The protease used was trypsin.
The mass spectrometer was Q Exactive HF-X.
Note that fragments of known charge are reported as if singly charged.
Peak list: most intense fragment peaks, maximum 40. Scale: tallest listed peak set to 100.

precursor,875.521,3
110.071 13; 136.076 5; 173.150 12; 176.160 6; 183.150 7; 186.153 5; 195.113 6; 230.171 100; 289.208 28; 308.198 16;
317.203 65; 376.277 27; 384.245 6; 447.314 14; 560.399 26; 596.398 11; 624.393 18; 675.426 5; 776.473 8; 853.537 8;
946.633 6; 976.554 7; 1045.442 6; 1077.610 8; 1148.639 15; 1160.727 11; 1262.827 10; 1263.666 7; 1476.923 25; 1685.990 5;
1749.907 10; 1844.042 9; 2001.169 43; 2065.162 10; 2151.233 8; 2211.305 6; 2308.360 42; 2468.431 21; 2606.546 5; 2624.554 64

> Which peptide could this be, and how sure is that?
(+229.16)-SPPIPLAK(+229.16)VDATAETDLAK(+229.16), probability 99%

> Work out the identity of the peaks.
195.11 (internal PP); 230.17 (whole tag); 289.21 (a1); 308.20 (internal PPI); 317.20 (b1); 376.28 (y1); 447.31 (y2); 560.40 (y3); 596.40 (a4); 624.39 (b4); 675.43 (y4); 776.47 (y5); 853.54 (internal PLAK(+229.16)VD); 976.55 (y7); 1077.61 (y8); 1148.64 (y9); 1262.83 (b8); 1263.67 (y10); 1476.92 (b10); 2001.17 (y15); 2065.16 (b16); 2211.31 (y17); 2308.36 (y18); 2624.55 (parent)

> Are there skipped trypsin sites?
n = 1; after K8.

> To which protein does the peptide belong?
Protein disulfide-isomerase A4 (PDIA4, P13667), residues 227 to 245.

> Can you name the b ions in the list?
b1, b4, b8, b10 and b16.